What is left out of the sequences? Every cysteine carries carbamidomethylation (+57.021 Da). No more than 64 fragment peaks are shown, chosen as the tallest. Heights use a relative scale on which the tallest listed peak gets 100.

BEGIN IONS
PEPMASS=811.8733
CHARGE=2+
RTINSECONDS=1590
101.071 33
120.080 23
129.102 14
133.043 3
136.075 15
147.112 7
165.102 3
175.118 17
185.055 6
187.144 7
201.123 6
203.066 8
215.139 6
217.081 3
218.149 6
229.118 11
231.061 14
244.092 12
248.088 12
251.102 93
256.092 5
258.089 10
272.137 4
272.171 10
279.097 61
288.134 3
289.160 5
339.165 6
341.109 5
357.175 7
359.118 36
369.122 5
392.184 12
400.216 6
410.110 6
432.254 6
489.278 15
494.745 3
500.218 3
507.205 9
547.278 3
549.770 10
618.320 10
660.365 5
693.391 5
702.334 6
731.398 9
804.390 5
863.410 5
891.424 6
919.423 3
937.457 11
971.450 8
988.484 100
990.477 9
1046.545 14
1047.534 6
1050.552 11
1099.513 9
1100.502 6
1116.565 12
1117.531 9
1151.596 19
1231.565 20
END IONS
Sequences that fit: {"DYLDQPCLETVNR": "high"}
Molecular formula: C68H107N19O25S
Monoisotopic mass: 1621.7406 Da
Mass error: -5.3 ppm
Intensity explained: 60%
From protein: Rab GDP dissociation inhibitor alpha (GDI1, P31150)
Position in protein: 196-208
Organism: Homo sapiens
Neutral mass: 1621.732 Da
Residues whose order the peaks leave open: D1-Y2, T10-V11
Marked peaks:
* 101.07 = immonium Q
* 133.04 = immonium C(cam)
* 136.08 = immonium Y
* 175.12 = y1
* 201.12 = int(TV)
* 229.12 = int(LD)
* 244.09 = int(DQ)
* 251.10 = a2
* 258.09 = int(PC)
* 272.14 = y2-NH3
* 279.10 = b2
* 289.16 = y2
* 357.18 = int(LDQ)
* 392.18 = b3
* 489.28 = y4
* 494.75 = y8(2+)
* 500.22 = int(PCLE)
* 507.21 = b4
* 549.77 = y9-H2O(2+)
* 618.32 = y5
* 731.40 = y6
* 891.42 = y7
* 971.45 = y8-NH3
* 988.48 = y8
* 1099.51 = y9-NH3
* 1231.57 = y10

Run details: Taxon: Homo sapiens. Sample conditions: run type: fraction series; material: post-mortem brain tissue; clinical group: dementia; fraction: ERLIC fraction 12. Tandem mass spectra were obtained by HCD.